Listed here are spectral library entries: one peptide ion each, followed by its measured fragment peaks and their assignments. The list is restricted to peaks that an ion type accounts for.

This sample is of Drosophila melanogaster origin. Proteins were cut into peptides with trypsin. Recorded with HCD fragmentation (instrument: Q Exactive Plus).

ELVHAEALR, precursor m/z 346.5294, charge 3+
72.082	53	imm. V
84.045	27	imm. E-H2O
86.097	63	imm. L/I
102.055	19	a1
110.072	38	imm. H
158.092	3	y1-NH3
173.092	3	int. AE-CO
175.119	20	y1
180.123	2	y3 2+
181.108	4	int. HA-CO
201.087	2	int. AE
209.103	9	int. HA
209.140	9	int. VH-CO
215.139	8	a2
225.124	6	b2-H2O
231.129	2	b4-H2O 2+
237.135	33	int. VH
271.176	3	y2-NH3
288.203	17	y2
303.515	6	y8 3+
308.172	4	int. VHA
338.145	3	int. HAE
339.688	19	y6-H2O 2+
348.693	100	y6 2+
359.240	29	y3
389.222	9	y7-H2O 2+
398.227	50	y7 2+
437.215	2	int. VHAE
454.770	3	y8 2+
461.251	14	b4-H2O
470.270	4	y4-H2O
488.283	15	y4
532.288	6	b5-H2O
541.310	5	y5-H2O
559.320	47	y5
661.330	6	b6-H2O
696.378	3	y6
How sure: 99%

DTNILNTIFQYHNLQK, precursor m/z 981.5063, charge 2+
136.076	23	imm. Y
147.113	17	y1
199.072	15	b2-H2O
200.139	16	int. NI-CO
216.098	10	int. TN
217.082	15	b2
228.135	19	int. NI
257.161	9	y2-H2O
258.145	12	y2-NH3
275.172	17	y2
303.130	12	a3
311.171	8	int. TNI-H2O
313.114	38	b3-H2O
329.182	12	int. TNI
331.125	100	b3
341.218	9	int. NIL
388.255	11	y3
416.214	37	a4
444.209	93	b4
502.299	29	y4
557.294	21	b5
639.358	30	y5
703.363	10	y11 2+
754.368	11	b7-H2O
755.361	9	b7-NH3
759.906	12	y12 2+
772.381	13	b7
802.423	25	y6
816.452	8	y13 2+
867.454	10	b8-H2O
873.468	10	y14 2+
913.456	10	y7-NH3
930.481	23	y7
972.504	9	precursor-H2O 2+
972.998	21	precursor-NH3 2+
1077.548	77	y8
1190.635	35	y9
1291.692	32	y10
1387.721	11	y11-H2O
1388.702	23	y11-NH3
1405.723	78	y11
1500.790	8	y12-H2O
1501.784	13	y12-NH3
1518.808	62	y12
How sure: 99%